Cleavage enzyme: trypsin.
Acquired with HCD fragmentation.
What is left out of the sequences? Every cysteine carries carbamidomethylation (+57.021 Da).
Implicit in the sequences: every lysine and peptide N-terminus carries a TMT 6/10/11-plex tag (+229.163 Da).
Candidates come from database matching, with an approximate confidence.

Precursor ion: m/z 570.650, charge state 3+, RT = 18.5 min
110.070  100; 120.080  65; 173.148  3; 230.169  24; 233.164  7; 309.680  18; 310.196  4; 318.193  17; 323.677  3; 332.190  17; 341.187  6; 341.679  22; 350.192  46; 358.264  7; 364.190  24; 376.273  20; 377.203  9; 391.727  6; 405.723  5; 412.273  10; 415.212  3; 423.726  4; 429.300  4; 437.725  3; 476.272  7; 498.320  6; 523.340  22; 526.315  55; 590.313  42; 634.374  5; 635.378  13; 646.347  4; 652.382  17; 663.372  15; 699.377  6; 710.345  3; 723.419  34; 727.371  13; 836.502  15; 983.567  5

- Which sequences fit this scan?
  M(ox)VNHFIAEFK (firm, 99%)

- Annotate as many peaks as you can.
  Imm-H (110.070), Imm-F (120.080), intact tag (230.169), y1-H2O (358.264), b4 2+ (364.190), y1 (376.273), b1 (377.203), b2-CH4SO (412.273), b5 2+ (437.725), b2 (476.272), y2 (523.340), b3-CH4SO (526.315), b3 (590.313), y3-H2O (634.374), y3 (652.382), b4-CH4SO (663.372), a4 (699.377), b4-NH3 (710.345), y4 (723.419), b4 (727.371), y5 (836.502), y6 (983.567)

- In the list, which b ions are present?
  b1, b2, b3, b4 and b5.

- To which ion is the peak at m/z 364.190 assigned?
  m/z 364.190 is b4 2+: the first 4 residues (MVNH), charge 2+.

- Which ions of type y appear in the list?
  y1, y2, y3, y4, y5 and y6.

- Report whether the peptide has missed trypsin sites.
  It has none.